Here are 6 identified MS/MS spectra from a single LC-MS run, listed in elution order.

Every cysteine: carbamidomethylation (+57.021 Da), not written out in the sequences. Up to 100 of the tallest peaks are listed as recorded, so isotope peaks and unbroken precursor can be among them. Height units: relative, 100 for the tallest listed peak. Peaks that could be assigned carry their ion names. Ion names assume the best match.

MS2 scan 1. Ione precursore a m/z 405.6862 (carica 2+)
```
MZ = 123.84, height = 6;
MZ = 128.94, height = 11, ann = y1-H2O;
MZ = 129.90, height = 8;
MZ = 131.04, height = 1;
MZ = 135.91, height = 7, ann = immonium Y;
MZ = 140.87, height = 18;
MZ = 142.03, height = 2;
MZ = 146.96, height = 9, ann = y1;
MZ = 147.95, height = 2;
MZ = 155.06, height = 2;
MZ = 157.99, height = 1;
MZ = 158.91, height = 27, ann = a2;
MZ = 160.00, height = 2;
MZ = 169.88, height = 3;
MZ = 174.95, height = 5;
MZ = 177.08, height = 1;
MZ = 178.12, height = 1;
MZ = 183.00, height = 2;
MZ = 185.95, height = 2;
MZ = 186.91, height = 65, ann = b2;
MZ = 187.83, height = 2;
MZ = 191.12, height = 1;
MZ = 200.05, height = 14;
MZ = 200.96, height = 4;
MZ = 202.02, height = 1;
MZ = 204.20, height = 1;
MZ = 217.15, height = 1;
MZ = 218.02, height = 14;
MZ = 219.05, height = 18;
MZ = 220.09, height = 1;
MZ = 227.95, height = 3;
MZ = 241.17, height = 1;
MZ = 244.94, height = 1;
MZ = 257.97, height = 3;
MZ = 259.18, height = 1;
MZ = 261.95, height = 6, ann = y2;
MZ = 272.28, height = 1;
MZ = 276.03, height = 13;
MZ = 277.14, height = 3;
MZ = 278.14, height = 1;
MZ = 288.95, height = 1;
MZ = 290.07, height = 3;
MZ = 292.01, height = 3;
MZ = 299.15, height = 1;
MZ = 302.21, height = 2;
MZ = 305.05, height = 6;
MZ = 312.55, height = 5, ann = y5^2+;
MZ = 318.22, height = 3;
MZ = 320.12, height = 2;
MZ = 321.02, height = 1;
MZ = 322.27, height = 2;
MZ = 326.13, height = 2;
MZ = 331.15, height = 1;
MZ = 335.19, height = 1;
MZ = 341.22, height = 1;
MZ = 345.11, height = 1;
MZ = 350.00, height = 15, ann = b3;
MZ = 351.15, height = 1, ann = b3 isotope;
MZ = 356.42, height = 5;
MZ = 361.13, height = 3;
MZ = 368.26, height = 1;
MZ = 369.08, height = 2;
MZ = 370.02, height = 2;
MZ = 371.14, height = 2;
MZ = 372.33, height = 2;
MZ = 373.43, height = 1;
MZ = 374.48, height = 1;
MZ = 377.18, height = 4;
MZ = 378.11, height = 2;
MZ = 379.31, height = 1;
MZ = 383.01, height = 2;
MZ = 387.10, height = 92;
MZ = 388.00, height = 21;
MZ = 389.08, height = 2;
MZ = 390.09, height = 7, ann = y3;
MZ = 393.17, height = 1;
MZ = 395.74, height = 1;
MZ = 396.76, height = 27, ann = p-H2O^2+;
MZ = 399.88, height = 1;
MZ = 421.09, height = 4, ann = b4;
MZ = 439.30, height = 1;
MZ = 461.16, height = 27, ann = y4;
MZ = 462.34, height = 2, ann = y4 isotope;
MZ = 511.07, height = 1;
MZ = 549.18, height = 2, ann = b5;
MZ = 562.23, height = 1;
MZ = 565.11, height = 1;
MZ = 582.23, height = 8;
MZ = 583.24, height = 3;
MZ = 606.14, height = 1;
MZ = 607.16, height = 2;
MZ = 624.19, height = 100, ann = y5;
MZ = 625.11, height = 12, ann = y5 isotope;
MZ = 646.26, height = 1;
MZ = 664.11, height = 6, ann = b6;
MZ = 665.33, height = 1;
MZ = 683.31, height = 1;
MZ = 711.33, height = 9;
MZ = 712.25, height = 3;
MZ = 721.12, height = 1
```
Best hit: GEYAQDK (prob. 0.99)
Formula: C34H51N9O14 | Calculated monoisotopic mass: 809.3555 Da | Organism: Escherichia coli

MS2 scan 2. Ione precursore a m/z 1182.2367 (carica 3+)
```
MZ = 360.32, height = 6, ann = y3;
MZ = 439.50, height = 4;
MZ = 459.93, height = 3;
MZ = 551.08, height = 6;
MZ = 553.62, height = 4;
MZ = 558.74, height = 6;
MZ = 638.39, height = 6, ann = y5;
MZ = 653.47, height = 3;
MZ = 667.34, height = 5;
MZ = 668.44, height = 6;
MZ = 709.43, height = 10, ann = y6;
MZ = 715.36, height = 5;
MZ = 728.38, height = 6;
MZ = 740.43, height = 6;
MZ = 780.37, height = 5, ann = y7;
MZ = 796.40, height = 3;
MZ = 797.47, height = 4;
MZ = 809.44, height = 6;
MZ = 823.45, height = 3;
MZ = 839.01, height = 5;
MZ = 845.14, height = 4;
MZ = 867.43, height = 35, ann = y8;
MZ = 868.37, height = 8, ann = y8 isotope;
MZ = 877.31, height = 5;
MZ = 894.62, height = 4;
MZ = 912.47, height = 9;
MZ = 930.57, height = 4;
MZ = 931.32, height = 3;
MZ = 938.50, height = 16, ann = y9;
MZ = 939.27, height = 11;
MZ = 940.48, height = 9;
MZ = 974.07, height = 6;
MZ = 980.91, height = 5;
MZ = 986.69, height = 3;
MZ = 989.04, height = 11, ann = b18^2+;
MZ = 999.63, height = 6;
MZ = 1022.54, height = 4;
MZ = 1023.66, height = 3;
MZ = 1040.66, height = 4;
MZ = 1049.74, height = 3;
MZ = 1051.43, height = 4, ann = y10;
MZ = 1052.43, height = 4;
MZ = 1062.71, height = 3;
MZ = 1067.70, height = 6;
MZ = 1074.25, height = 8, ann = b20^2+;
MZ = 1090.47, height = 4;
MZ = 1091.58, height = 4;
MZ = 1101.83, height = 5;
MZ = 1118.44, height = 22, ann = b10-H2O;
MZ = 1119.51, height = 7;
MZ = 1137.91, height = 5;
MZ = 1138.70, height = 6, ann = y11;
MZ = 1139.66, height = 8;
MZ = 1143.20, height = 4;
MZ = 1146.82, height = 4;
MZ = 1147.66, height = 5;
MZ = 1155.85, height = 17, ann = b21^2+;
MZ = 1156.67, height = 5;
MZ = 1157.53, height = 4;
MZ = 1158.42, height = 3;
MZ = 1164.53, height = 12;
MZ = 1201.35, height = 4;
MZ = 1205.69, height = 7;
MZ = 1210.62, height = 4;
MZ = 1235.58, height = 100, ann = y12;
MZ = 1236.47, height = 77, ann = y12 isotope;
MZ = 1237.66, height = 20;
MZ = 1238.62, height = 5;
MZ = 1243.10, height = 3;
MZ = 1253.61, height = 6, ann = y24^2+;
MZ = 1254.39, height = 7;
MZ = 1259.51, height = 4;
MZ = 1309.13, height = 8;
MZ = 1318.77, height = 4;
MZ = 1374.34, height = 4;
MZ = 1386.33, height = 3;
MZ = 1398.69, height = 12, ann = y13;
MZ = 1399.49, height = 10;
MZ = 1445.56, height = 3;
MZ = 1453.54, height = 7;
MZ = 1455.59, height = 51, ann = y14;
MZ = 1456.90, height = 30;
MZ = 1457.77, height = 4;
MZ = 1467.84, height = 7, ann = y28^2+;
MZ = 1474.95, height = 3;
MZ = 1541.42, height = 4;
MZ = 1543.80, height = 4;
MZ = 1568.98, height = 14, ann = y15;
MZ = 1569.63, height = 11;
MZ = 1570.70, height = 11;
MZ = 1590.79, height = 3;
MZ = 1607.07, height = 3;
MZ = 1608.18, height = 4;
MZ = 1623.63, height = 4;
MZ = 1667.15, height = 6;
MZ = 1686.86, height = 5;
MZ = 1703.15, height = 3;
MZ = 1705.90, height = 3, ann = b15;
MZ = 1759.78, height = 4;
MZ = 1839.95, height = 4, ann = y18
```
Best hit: VNSM(+15.99)YQTAQPHVYAVGDVIGYPSLASAAYDQGR (prob. 0.99)
Formula: C156H234N42O51S | Calculated monoisotopic mass: 3543.6729 Da | Organism: Escherichia coli

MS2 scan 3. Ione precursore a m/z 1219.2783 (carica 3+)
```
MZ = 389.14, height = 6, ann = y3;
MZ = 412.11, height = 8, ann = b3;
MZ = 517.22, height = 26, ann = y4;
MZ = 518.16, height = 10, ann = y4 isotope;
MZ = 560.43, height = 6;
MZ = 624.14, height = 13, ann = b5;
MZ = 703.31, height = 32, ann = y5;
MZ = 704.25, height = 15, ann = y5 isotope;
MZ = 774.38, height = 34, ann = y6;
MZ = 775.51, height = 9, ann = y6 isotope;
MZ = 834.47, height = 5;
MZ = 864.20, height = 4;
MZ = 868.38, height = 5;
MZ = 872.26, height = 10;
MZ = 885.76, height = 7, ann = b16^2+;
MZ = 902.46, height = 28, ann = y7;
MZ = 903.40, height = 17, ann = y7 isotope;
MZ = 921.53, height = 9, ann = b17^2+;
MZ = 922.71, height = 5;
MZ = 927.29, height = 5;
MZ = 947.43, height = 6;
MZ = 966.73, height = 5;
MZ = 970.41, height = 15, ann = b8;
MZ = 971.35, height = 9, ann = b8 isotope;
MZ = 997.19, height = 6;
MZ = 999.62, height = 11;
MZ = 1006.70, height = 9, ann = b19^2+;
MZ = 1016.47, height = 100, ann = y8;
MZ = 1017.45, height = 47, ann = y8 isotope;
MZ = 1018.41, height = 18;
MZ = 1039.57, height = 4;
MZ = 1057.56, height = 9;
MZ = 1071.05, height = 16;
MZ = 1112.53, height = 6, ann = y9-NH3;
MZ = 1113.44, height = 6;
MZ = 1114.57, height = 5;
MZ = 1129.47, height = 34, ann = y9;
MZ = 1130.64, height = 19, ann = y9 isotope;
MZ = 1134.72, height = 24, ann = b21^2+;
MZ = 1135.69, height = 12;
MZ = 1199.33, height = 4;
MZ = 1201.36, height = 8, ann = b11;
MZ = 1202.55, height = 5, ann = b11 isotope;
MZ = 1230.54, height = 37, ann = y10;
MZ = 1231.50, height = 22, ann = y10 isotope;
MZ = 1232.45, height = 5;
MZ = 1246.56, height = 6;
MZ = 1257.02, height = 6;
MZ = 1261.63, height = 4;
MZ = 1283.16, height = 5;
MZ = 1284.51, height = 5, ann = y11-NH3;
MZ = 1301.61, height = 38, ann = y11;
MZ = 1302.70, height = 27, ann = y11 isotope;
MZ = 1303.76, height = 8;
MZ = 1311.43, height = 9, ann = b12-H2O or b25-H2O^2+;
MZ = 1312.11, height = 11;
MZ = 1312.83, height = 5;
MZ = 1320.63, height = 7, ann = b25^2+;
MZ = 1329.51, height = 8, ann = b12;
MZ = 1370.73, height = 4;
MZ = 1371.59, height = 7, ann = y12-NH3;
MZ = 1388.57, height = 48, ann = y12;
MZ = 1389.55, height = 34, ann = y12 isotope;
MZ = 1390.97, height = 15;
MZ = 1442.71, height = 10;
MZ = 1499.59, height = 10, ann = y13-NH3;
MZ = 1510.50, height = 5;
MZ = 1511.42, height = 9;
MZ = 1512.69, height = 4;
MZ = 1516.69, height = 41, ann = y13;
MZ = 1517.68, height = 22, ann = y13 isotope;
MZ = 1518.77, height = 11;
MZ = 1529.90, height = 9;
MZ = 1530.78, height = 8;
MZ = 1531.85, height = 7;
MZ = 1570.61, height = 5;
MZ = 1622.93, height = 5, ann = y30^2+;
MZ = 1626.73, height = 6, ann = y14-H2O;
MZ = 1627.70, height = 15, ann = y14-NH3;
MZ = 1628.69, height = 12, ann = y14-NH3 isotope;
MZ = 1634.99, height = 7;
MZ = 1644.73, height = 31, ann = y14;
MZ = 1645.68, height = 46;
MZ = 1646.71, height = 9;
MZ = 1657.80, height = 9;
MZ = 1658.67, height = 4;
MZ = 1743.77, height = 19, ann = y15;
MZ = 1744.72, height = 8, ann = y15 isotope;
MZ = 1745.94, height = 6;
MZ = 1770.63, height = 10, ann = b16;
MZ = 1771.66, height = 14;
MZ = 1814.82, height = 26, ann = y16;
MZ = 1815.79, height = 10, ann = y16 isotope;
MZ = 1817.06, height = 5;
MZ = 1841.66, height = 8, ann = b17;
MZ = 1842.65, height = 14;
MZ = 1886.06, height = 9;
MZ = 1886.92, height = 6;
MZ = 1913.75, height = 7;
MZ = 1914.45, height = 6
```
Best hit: (-17.03)-QYHPDKFASGSQAEQLAAVQQSATINQAWQTLR (prob. 0.99)
Formula: C160H243N47O52 | Calculated monoisotopic mass: 3654.7815 Da | Organism: Escherichia coli

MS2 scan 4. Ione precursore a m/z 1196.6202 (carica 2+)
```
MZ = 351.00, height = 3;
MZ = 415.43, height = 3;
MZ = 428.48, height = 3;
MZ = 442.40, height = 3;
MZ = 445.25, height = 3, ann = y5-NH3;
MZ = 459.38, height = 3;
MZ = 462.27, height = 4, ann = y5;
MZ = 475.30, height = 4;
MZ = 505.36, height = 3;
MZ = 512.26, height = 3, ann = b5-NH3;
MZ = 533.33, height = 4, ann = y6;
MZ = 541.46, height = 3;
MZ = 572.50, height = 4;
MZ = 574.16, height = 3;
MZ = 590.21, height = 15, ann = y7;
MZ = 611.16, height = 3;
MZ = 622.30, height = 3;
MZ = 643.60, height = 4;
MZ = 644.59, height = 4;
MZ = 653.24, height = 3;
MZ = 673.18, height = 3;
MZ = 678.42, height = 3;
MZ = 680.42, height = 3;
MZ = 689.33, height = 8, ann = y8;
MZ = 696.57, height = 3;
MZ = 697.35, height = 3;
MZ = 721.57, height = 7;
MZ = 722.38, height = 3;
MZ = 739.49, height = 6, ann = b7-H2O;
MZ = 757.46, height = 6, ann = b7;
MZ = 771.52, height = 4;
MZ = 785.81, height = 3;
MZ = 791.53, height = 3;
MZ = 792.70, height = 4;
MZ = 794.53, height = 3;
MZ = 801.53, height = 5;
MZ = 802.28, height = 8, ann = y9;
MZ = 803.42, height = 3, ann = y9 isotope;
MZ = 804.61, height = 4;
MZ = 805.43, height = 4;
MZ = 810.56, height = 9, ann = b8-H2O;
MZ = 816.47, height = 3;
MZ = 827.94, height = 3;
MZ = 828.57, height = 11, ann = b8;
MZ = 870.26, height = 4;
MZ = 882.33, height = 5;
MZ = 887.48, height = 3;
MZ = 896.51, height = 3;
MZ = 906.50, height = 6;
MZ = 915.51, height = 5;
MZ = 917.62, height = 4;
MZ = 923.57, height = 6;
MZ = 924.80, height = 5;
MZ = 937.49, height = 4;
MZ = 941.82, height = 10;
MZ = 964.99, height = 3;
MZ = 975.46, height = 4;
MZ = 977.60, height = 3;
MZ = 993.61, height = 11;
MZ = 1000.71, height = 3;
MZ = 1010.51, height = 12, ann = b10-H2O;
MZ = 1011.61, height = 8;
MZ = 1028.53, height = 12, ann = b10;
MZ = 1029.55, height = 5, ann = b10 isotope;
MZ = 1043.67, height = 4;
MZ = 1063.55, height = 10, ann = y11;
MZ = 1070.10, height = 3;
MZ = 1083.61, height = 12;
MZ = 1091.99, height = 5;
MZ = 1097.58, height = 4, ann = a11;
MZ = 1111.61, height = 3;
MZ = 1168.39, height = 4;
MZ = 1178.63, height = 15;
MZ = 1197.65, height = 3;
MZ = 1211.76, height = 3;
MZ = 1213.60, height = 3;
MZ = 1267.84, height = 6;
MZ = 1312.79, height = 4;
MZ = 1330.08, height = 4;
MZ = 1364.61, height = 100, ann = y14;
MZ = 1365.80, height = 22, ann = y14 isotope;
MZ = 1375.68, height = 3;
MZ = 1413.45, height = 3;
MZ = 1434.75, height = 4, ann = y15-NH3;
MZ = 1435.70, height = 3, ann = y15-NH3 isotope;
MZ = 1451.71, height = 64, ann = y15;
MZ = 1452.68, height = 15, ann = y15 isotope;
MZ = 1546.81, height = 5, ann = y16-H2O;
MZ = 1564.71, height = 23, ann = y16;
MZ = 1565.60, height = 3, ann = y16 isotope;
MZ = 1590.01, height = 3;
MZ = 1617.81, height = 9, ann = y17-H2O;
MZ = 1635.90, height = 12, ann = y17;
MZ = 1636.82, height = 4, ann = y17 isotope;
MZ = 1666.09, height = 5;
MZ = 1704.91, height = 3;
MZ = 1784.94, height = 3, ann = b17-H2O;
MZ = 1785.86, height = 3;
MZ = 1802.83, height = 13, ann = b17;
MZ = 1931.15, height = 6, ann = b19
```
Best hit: NIETADLALSPGFNFLVGANGSGK (prob. 0.99)
Formula: C106H166N28O35 | Calculated monoisotopic mass: 2391.2070 Da | Organism: Escherichia coli

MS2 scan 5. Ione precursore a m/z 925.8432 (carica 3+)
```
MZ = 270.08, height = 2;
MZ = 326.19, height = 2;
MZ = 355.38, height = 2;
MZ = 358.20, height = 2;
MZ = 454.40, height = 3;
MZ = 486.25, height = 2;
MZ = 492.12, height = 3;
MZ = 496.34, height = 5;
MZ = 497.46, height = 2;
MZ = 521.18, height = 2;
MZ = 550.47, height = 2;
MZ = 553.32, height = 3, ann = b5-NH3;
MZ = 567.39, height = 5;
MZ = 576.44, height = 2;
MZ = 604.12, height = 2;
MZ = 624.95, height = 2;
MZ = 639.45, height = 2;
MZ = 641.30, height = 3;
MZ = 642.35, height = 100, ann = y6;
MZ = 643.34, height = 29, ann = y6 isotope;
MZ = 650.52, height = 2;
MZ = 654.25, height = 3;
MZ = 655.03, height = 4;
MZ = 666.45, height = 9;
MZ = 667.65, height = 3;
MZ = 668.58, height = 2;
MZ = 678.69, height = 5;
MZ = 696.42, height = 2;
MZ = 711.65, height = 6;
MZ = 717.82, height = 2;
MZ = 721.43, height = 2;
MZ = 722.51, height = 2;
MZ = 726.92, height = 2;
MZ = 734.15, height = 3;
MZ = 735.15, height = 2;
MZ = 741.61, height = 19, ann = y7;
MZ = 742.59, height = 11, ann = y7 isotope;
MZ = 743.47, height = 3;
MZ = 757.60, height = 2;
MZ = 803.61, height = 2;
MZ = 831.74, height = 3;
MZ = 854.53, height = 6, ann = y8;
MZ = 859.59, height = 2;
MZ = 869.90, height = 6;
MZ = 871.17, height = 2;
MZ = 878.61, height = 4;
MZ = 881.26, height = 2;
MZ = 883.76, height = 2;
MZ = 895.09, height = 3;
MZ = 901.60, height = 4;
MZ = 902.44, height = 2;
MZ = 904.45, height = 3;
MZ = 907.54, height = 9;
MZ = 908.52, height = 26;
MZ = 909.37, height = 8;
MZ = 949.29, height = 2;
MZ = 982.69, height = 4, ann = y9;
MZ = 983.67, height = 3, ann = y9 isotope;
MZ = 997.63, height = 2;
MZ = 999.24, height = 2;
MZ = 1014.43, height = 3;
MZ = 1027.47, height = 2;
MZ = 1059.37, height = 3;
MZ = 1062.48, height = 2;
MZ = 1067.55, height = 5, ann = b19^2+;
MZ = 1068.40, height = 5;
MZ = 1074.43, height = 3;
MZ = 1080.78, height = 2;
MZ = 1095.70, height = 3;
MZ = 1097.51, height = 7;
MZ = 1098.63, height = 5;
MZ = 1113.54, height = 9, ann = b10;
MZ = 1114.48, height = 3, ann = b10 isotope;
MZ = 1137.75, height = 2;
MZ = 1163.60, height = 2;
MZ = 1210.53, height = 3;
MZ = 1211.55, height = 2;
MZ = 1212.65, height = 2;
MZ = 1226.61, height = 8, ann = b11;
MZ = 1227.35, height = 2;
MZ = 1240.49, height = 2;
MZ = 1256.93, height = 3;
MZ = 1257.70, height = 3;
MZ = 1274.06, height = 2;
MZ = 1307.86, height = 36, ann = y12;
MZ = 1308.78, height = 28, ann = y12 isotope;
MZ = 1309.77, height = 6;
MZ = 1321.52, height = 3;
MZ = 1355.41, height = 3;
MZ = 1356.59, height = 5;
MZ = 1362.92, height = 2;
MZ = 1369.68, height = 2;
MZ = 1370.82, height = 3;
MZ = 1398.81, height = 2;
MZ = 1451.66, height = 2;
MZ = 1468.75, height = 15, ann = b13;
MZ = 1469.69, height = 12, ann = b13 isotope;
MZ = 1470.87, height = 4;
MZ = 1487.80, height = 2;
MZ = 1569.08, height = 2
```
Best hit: VINDKGENGWLEIPIDQLVPGDIIK (prob. 0.90)
Formula: C126H203N31O39 | Calculated monoisotopic mass: 2774.4854 Da | Organism: Escherichia coli

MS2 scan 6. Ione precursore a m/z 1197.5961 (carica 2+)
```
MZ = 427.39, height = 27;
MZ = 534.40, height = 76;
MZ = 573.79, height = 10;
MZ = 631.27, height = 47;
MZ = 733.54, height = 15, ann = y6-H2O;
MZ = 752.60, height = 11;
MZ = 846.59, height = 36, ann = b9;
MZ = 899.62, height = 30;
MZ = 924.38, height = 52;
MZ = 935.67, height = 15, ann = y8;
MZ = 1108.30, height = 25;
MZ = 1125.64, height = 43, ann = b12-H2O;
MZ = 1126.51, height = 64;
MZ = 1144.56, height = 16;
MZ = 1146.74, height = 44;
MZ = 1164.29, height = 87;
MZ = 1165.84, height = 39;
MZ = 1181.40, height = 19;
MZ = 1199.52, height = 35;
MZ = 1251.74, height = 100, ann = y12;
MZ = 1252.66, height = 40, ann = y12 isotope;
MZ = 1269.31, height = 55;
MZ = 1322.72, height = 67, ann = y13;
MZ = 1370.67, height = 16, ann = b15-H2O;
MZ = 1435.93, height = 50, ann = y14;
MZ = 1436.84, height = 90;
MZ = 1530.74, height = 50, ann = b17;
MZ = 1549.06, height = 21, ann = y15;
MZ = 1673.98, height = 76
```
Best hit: EAMVASDAALLASGTAALECMLAK (prob. 0.90)
Formula: C100H172N26O35S3 | Calculated monoisotopic mass: 2393.1641 Da | Organism: Escherichia coli

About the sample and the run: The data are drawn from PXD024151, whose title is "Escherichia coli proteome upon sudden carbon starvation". The sample was obtained from Escherichia coli. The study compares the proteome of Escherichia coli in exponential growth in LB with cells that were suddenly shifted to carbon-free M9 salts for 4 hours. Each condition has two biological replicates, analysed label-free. Sample details: material: cells. Digestion protease: trypsin. Fragmentation by CID; spectra measured on LTQ Orbitrap Elite. The fragment scans are low resolution (about ±0.5 m/z).